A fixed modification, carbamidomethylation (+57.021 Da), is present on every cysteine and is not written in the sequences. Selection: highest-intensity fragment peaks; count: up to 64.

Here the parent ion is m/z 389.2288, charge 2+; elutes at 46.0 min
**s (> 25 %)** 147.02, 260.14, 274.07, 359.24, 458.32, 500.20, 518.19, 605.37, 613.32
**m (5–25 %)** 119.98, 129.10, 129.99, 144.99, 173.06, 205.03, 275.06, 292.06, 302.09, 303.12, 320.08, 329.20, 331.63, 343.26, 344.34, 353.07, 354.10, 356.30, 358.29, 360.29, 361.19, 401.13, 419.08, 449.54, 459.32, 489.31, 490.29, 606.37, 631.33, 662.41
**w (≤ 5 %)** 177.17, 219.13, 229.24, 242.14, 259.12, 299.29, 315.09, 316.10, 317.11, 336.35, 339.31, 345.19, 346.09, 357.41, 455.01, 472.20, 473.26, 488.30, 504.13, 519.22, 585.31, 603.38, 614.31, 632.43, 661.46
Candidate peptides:
#1 AFTPTLK (75%)
#2 ATFPTLK (25%)
Assignments, taking the likeliest candidate:
- y(1), 147.02
- y(2), 260.14
- y(3), 361.19
- y(4), 458.32
- b(2), 219.13
- b(3), 320.08
- b(5), 518.19
- b(6), 631.33
- y(1)-NH3, 129.99
- y(2)-H2O, 242.14
- b(3)-H2O, 302.09
- b(5)-H2O, 500.20
- b(6)-H2O, 613.32
- a(3), 292.06
- imm. F, 119.98
- y(4) iso1, 459.32
- b(5) iso1, 519.22
- b(6)-H2O iso1, 614.31
- b(6) iso1, 632.43

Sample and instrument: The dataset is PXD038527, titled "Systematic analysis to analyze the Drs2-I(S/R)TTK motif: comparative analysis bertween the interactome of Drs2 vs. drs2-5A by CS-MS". The biological material was derived from Saccharomyces cerevisiae. Sample conditions: material: cells; treatment: DSSO crosslinking 2.5 mM; extract: GFP-Trap pull-down. The digesting enzyme was trypsin. Instrument: LTQ Orbitrap Velos, CID. The fragment scans are low resolution (about ±0.5 m/z).